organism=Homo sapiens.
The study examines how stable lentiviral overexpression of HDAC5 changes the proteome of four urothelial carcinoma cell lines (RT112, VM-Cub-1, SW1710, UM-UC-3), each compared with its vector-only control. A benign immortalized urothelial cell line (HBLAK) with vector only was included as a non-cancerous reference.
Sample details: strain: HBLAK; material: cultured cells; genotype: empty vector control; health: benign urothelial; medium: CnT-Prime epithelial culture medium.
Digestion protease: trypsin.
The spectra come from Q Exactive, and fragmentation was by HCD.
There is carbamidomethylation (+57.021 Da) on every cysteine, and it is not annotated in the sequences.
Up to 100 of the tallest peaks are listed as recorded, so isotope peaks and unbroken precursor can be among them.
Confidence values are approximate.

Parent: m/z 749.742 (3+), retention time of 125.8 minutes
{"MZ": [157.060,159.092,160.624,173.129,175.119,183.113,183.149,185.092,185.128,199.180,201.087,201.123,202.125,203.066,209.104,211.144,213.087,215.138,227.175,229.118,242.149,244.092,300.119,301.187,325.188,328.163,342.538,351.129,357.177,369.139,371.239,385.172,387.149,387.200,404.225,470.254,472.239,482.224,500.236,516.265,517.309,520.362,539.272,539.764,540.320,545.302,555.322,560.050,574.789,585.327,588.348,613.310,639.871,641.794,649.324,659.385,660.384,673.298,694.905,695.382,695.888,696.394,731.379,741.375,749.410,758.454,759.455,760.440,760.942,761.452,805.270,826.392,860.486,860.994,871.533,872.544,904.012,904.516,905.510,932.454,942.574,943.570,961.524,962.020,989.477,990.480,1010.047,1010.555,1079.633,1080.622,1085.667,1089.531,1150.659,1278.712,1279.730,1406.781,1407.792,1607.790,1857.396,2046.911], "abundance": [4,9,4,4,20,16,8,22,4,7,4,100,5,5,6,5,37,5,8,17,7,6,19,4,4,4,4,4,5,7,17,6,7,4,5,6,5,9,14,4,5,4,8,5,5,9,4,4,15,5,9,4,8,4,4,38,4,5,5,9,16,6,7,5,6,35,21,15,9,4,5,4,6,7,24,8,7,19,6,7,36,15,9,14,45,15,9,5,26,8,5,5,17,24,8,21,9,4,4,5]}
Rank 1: DLPDSSLIQGAAHAIVAAITQR
Assignment confidence: 99%
Alternative assignments: none found
Mods: none; Explained intensity: 65%; Backbone bonds with an ion: 17 of 21; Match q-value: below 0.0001; Source protein: Protein jagged-2 (JAG2, Q9Y219); Location: 1035-1056
Ions assigned:
a(2)	201.123
y(6)	659.385
internal PD	213.087
y(9)	942.574
y(7)	758.454
y(10)	1079.633
y(8)	871.533
y(13)	1278.712
internal PD-28	185.092
y(14)	1406.781
y(7) 13C	759.455
y(1)	175.119
internal PDS	300.119
y(11)	1150.659
b(2)	229.118
y(9) 13C	943.570
y(15)^2	760.440
internal PDSSL	500.236
y(19)^2 13C	962.020
y(15)^2 13C	760.942
y(5)	588.348
y(19)^2	961.524
y(14)-17^2	695.382
y(20)^2	1010.047
y(14) 13C	1407.792
y(8) 13C	872.544
internal LI	227.175
y(13)^2	639.871
internal LP-28	183.149
y(18)^2	904.012
internal IQ	242.149
y(17)^2 13C	860.994
internal PDSS	387.149
internal LI-28	199.180
internal AH	209.104
y(17)^2	860.486
y(10)^2	540.320
internal LP	211.144
internal DS	203.066
internal IT	215.138
y(20)^2 13C	1010.555
y(3)	404.225
y(4)	517.309
a(2) 13C	202.125
y(6) 13C	660.384
internal AI	185.128
y(3)-17	387.200
internal QGAA	328.163